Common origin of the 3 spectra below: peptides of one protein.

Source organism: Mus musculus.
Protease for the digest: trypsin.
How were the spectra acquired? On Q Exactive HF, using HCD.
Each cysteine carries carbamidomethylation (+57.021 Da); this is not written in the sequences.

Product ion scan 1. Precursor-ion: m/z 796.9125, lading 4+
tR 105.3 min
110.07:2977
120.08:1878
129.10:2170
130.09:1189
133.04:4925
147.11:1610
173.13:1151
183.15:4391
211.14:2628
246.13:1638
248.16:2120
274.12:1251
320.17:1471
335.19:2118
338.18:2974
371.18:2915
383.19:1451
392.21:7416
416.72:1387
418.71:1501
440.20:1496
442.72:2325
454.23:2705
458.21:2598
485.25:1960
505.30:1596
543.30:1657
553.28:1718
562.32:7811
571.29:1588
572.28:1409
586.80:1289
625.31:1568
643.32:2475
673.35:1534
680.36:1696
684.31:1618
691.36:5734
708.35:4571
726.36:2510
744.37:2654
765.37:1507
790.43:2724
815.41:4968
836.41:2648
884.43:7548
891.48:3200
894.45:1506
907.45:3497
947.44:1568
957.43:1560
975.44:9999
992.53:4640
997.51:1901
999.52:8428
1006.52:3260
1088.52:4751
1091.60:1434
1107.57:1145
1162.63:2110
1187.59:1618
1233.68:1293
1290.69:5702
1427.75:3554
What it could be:
  ISHFSATACLVPICSLHGAAVTTVEGIGSTK (firm, 99%)
Identified fragments:
110.07:2977 "immonium H"
120.08:1878 "immonium F"
129.10:2170 "y(1)-H2O"
130.09:1189 "y(1)-NH3"
133.04:4925 "immonium C(cam)"
147.11:1610 "y(1)"
173.13:1151 "a(2)"
183.15:4391 "internal PI-CO"
211.14:2628 "internal PI"
246.13:1638 "internal CL-CO"
248.16:2120 "y(2)"
274.12:1251 "internal CL"
320.17:1471 "b(3)-H2O"
335.19:2118 "y(3)"
338.18:2974 "b(3)"
371.18:2915 "internal PIC"
383.19:1451 "?"
392.21:7416 "y(4)"
416.72:1387 "?"
418.71:1501 "?"
440.20:1496 "?"
442.72:2325 "?"
454.23:2705 "?"
458.21:2598 "internal PICS"
485.25:1960 "b(4)"
505.30:1596 "y(5)"
543.30:1657 "y(17)³⁺"
553.28:1718 "?"
562.32:7811 "y(6)"
571.29:1588 "internal PICSL"
572.28:1409 "b(5)"
586.80:1289 "?"
625.31:1568 "b(6)-H2O"
643.32:2475 "b(6)"
673.35:1534 "y(7)-H2O"
680.36:1696 "?"
684.31:1618 "?"
691.36:5734 "y(7)"
708.35:4571 "internal PICSLH"
726.36:2510 "b(7)-H2O"
744.37:2654 "b(7)"
765.37:1507 "?"
790.43:2724 "y(8)"
815.41:4968 "b(8)"
836.41:2648 "?"
884.43:7548 "?"
891.48:3200 "y(9)"
894.45:1506 "y(18)²⁺"
907.45:3497 "?"
947.44:1568 "a(9)"
957.43:1560 "b(9)-H2O"
975.44:9999 "b(9)"
992.53:4640 "y(10)"
997.51:1901 "?"
999.52:8428 "y(20)²⁺"
1006.52:3260 "?"
1088.52:4751 "b(10)"
1091.60:1434 "y(11)"
1107.57:1145 "?"
1162.63:2110 "y(12)"
1187.59:1618 "b(11)"
1233.68:1293 "y(13)"
1290.69:5702 "y(14)"
1427.75:3554 "y(15)"

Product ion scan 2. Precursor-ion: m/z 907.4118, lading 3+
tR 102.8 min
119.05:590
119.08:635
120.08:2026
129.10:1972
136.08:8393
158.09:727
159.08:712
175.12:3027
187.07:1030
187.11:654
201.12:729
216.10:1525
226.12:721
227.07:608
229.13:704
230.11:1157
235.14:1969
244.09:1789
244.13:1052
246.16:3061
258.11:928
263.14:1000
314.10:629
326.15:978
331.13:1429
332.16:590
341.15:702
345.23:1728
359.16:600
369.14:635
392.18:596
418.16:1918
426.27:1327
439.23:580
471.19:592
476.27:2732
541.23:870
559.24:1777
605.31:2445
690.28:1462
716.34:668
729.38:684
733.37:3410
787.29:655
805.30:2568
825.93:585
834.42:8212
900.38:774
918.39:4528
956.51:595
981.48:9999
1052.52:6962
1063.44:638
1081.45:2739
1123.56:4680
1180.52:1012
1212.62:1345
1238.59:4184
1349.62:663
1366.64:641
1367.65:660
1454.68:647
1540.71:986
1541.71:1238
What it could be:
  GEDKEMDIYVSSQDAAFTQEMVAR (firm, 99%)
Identified fragments:
119.05:590 "?"
119.08:635 "?"
120.08:2026 "immonium F"
129.10:1972 "?"
136.08:8393 "immonium Y"
158.09:727 "y(1)-NH3"
159.08:712 "a(2)"
175.12:3027 "y(1)"
187.07:1030 "b(2)"
187.11:654 "internal VS"
201.12:729 "?"
216.10:1525 "internal SQ"
226.12:721 "?"
227.07:608 "?"
229.13:704 "y(2)-NH3"
230.11:1157 "internal TQ"
235.14:1969 "internal YV-CO"
244.09:1789 "internal QD"
244.13:1052 "internal DK"
246.16:3061 "y(2)"
258.11:928 "internal QE"
263.14:1000 "internal YV"
314.10:629 "?"
326.15:978 "?"
331.13:1429 "internal SQD"
332.16:590 "?"
341.15:702 "internal TQE-H2O"
345.23:1728 "y(3)"
359.16:600 "internal TQE"
369.14:635 "?"
392.18:596 "internal DIY"
418.16:1918 "internal SSQD"
426.27:1327 "?"
439.23:580 "?"
471.19:592 "?"
476.27:2732 "y(4)"
541.23:870 "b(9)²⁺"
559.24:1777 "b(5)"
605.31:2445 "y(5)"
690.28:1462 "b(6)"
716.34:668 "y(6)-NH3"
729.38:684 "?"
733.37:3410 "y(6)"
787.29:655 "b(7)-H2O"
805.30:2568 "b(7)"
825.93:585 "?"
834.42:8212 "y(7)"
900.38:774 "b(8)-H2O"
918.39:4528 "b(8)"
956.51:595 "?"
981.48:9999 "y(8)"
1052.52:6962 "y(9)"
1063.44:638 "b(9)-H2O"
1081.45:2739 "b(9)"
1123.56:4680 "y(10)"
1180.52:1012 "b(10)"
1212.62:1345 "?"
1238.59:4184 "y(11)"
1349.62:663 "y(12)-NH3"
1366.64:641 "y(12)"
1367.65:660 "y(12) M+1"
1454.68:647 "?"
1540.71:986 "y(14)"
1541.71:1238 "y(14) M+1"

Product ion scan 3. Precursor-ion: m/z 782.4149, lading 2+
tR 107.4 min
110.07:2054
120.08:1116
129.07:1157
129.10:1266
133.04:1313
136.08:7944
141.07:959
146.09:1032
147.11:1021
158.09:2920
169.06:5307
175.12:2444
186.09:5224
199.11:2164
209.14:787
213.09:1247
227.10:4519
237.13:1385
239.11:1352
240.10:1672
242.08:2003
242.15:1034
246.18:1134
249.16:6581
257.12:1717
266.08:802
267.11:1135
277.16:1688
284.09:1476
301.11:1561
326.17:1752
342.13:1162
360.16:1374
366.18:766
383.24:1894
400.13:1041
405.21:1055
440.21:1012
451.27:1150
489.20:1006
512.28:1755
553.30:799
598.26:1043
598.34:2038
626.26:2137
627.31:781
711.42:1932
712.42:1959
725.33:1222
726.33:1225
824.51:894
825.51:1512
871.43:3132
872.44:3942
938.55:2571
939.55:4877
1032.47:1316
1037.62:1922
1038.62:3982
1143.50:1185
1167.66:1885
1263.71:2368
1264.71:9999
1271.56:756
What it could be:
  NADPEVNLLFYLR (firm, 99%)
Identified fragments:
110.07:2054 "?"
120.08:1116 "immonium F"
129.07:1157 "?"
129.10:1266 "?"
133.04:1313 "?"
136.08:7944 "immonium Y"
141.07:959 "?"
146.09:1032 "?"
147.11:1021 "?"
158.09:2920 "a(2)"
169.06:5307 "b(2)-NH3"
175.12:2444 "y(1)"
186.09:5224 "b(2)"
199.11:2164 "?"
209.14:787 "?"
213.09:1247 "?"
227.10:4519 "?"
237.13:1385 "?"
239.11:1352 "?"
240.10:1672 "?"
242.08:2003 "?"
242.15:1034 "?"
246.18:1134 "?"
249.16:6581 "?"
257.12:1717 "?"
266.08:802 "?"
267.11:1135 "?"
277.16:1688 "?"
284.09:1476 "b(3)-NH3"
301.11:1561 "b(3)"
326.17:1752 "internal PEV"
342.13:1162 "internal DPE"
360.16:1374 "?"
366.18:766 "?"
383.24:1894 "?"
400.13:1041 "?"
405.21:1055 "?"
440.21:1012 "internal PEVN"
451.27:1150 "y(3)"
489.20:1006 "?"
512.28:1755 "?"
553.30:799 "internal PEVNL"
598.26:1043 "?"
598.34:2038 "y(4)"
626.26:2137 "?"
627.31:781 "?"
711.42:1932 "y(5)"
712.42:1959 "?"
725.33:1222 "?"
726.33:1225 "?"
824.51:894 "y(6)"
825.51:1512 "?"
871.43:3132 "?"
872.44:3942 "?"
938.55:2571 "y(7)"
939.55:4877 "?"
1032.47:1316 "?"
1037.62:1922 "y(8)"
1038.62:3982 "?"
1143.50:1185 "?"
1167.66:1885 "?"
1263.71:2368 "y(10)"
1264.71:9999 "?"
1271.56:756 "?"

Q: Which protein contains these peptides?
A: Aldehyde oxidase 3 (Aox3, G3X982).

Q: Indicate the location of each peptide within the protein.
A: NADPEVNLLFYLR (23-35), ISHFSATACLVPICSLHGAAVTTVEGIGSTK (69-99), GEDKEMDIYVSSQDAAFTQEMVAR (760-783).

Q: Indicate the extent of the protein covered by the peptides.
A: 68 of the 1335 residues, or 5%.